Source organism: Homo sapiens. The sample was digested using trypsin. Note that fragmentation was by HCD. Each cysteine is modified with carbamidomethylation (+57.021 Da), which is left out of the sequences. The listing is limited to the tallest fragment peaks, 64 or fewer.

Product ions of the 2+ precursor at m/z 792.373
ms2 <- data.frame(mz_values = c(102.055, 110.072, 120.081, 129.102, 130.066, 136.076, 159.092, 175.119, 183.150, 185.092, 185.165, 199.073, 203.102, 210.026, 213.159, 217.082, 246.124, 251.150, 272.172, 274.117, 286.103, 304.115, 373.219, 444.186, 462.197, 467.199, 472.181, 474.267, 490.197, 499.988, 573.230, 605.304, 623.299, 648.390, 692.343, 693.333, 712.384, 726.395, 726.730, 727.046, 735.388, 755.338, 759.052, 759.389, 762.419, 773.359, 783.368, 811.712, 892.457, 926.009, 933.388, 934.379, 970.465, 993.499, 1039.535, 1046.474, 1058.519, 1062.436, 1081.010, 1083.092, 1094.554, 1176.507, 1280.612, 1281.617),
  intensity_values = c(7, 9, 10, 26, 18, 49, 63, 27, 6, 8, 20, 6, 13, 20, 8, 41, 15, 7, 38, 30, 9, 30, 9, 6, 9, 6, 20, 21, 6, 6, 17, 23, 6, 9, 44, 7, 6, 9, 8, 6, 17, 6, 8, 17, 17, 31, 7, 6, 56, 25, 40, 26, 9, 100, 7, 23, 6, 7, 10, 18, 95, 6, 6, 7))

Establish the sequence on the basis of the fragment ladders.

Charge 2+ and m/z 792.373 put the neutral mass of the precursor at 1582.731 Da.

In the y series, reading runs from the C-terminus and begins at water plus a proton (19.018):
y1 175.119: +156.101 = R
y2 272.172: +97.053 = P
y3 373.219: +101.047 = T
y4 474.267: +101.048 = T
y5 605.304: +131.037 = M
y6 692.343: +87.039 = S
y8 892.457: +200.114 = a gap that may be L/I + S, or T + V (this step gives no order)
y9 993.499: +101.042 = T
y10 1094.554: +101.055 = T
From the end of the y ladder to the whole peptide (MH+): 489.18 = unidentified residues

We read the b series from the N-terminus, starting from a proton (1.007):
b2 217.082: +216.075 = a gap that may be D + T, or E + S (this step gives no order)
b3 304.115: +87.033 = S
b4 490.197: +186.082 = W

Result: [216.075]SWTT[200.114]SMTTPR, incomplete where a mass is shown.

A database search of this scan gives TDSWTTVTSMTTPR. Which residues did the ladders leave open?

216.075 = TD (calculated 216.075)
200.114 = VT (calculated 200.116)
Peptide mass: 1582.730 Da (calculated).

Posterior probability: 0.99
Peak identities:
y1: 175.119
y2: 272.172
y3: 373.219
y4: 474.267
y5: 605.304
y6: 692.343
y8: 892.457
y9: 993.499
y10: 1094.554
b2: 217.082
b3: 304.115
b4: 490.197
b2-H2O: 199.073
b3-H2O: 286.103
b4-H2O: 472.181
b5-H2O: 573.230
a4: 462.197
parent-H2O^2: 783.368
int. TT-H2O: 185.092
int. TT: 203.102
int. SW-CO: 246.124
int. SW: 274.117
imm(W): 159.092